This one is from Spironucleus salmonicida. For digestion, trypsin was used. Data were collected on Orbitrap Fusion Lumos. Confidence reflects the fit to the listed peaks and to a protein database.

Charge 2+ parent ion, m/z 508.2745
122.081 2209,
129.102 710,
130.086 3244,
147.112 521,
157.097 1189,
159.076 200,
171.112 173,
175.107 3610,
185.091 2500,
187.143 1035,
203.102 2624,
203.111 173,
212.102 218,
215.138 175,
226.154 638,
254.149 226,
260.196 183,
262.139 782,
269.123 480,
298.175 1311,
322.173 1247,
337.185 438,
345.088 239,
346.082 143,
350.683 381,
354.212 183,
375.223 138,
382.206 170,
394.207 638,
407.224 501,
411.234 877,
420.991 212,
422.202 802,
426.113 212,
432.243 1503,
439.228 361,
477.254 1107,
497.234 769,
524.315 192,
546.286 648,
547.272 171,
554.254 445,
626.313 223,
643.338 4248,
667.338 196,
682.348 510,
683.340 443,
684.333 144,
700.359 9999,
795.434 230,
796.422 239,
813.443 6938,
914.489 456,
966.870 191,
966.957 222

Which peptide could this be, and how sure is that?
- TTLGPNGLDK - almost certain, 99%

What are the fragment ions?
y1 147.112
y2 262.139
y3 375.223
y4 432.243
y5 546.286
y6 643.338
y6^2+ 322.173
y7 700.359
y7^2+ 350.683
y8 813.443
y8^2+ 407.224
y9 914.489
b2 203.102
y1-H2O 129.102
y1-NH3 130.086
y6-NH3 626.313
y7-H2O 682.348
y8-H2O 795.434
y8-NH3 796.422
b2-H2O 185.091
b3-H2O 298.175
a2 175.107
int LG 171.112
int TL-CO 187.143
int PN 212.102
int TL 215.138
int GPN 269.123
int LGPN 382.206
int PNGLD 497.234

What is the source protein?
TCP-1 chaperonin subunit alpha (SS50377_12985, V6M1G6), residues 37 to 46.

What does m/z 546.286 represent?
What appears at m/z 546.286 is y5, namely the last 5 residues (NGLDK), charge 1+.

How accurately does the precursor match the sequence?
The m/z calculates to 508.2746, so the error is -0.1 ppm.

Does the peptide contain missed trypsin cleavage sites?
No.